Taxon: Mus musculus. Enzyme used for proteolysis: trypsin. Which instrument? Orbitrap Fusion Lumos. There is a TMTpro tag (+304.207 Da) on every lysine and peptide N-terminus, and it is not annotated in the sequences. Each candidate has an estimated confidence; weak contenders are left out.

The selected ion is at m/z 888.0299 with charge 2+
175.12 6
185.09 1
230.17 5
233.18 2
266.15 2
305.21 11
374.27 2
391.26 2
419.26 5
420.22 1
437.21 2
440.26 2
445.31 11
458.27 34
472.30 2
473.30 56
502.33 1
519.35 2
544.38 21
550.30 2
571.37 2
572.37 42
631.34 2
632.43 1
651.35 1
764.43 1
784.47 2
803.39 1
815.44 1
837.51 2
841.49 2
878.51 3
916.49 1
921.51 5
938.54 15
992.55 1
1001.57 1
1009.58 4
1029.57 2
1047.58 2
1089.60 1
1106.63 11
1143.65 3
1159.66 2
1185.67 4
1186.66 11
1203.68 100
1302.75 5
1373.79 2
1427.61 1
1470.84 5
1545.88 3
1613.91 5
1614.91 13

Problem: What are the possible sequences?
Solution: PAVPPAPGPGQLTLR (high, 99%)

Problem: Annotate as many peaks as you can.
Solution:
175.12: y1
266.15: int(PPA)
305.21: tag ion
374.27: a1
420.22: int(PPAPG)
437.21: int(PGPGQ)
445.31: a2
473.30: b2
502.33: y4
544.38: a3
550.30: int(PGPGQL)
572.37: b3
784.47: y7
837.51: b6
841.49: y8
921.51: y9-NH3
938.54: y9
992.55: y10-NH3
1009.58: y10
1089.60: y11-NH3
1106.63: y11
1185.67: y12-H2O
1186.66: y12-NH3
1203.68: y12
1302.75: y13
1373.79: y14

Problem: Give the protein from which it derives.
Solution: Synaptic vesicle membrane protein VAT-1 homolog (Vat1, Q62465), residues 81 to 95.

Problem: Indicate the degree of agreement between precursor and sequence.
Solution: That is an error of +1.5 ppm, since the calculated m/z is 888.0286.

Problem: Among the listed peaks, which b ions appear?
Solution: b2, b3 and b6.